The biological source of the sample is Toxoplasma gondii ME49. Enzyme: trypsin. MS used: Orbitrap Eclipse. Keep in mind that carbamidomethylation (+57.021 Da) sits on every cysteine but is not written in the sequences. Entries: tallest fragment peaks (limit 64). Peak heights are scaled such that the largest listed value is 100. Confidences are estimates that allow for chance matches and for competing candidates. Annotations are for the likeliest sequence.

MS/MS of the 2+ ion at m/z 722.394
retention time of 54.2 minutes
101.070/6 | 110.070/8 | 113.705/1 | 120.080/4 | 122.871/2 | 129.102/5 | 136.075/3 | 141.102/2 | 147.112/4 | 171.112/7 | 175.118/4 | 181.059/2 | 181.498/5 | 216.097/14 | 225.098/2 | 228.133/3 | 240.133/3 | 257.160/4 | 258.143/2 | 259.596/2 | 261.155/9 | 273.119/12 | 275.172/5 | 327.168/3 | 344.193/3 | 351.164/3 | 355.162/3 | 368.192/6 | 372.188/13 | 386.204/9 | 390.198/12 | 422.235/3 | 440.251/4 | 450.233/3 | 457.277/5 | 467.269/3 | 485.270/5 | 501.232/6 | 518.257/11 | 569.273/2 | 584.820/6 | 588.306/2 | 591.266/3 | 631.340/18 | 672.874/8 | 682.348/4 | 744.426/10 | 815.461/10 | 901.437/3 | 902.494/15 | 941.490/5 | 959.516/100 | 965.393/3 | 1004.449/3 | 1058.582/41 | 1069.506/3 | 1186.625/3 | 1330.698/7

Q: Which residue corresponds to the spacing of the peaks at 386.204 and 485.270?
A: Taking the difference yields 99.066, in agreement with valine (V), residue mass 99.068.

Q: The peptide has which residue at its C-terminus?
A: Lysine, written K.

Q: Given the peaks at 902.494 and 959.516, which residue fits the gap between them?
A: Subtraction gives 57.022, which matches the residue mass of glycine (G) (57.021).

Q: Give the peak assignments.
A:
ion	m/z
y10	959.52
y11	1058.58
y6	631.34
y9	902.49
int. SQ	216.10
y4-H2O	372.19
y4	390.20
int. GSQ	273.12
y5	518.26
y7	744.43
y8	815.46
y3	261.16
b4	386.20
y14	1330.70
b2	171.11
imm Q	101.07
b4-H2O	368.19
y5-NH3	501.23
y12-H2O 2+	584.82
a5	457.28
b5	485.27
y1-H2O	129.10
b8-H2O	682.35
y1	147.11
int. QV	228.13
b3-H2O	240.13
b3	258.14

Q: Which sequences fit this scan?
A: IGSQVGSALLQEGGK (confidence 0.99)

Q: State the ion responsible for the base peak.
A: Peak at m/z 959.516, assigned y10: the last 10 residues (GSALLQEGGK), charge 1+.